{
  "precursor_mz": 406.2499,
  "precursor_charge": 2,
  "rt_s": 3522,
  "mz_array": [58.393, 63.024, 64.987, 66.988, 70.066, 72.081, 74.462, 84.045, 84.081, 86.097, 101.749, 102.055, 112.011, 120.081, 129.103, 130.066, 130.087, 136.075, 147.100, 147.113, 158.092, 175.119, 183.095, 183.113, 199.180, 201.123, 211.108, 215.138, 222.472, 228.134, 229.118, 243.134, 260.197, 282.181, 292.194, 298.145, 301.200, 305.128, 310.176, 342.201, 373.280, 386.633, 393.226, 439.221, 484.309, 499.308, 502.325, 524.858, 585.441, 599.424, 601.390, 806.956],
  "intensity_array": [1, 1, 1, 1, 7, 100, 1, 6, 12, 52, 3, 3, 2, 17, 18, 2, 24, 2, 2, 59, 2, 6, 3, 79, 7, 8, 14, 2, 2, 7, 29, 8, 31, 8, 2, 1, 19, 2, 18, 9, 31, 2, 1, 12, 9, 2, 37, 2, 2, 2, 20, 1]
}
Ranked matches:
* (pyro)-QVVELIK - 99%
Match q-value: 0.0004
Species: Psylliodes chrysocephalus
Peaks accounted for: 72.08: imm. V; 84.05: a1; 84.08: imm. K-NH3; 86.10: imm. L/I; 102.06: imm. E; 129.10: y1-H2O; 130.09: y1-NH3; 147.11: y1; 183.11: a2; 201.12: int VE-CO; 211.11: b2; 215.14: int EL-CO; 229.12: int VE; 243.13: int EL; 260.20: y2; 282.18: a3; 292.19: y5-H2O++; 301.20: y5++; 310.18: b3; 342.20: int VEL; 373.28: y3; 439.22: b4; 484.31: y4-H2O; 502.33: y4; 601.39: y5

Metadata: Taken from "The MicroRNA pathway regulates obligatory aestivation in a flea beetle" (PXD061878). The material is from Psylliodes chrysocephalus. Recorded for this sample: material: whole body, adult females (pool of 4). The proteins were cleaved with trypsin. Acquisition: HCD on Q Exactive.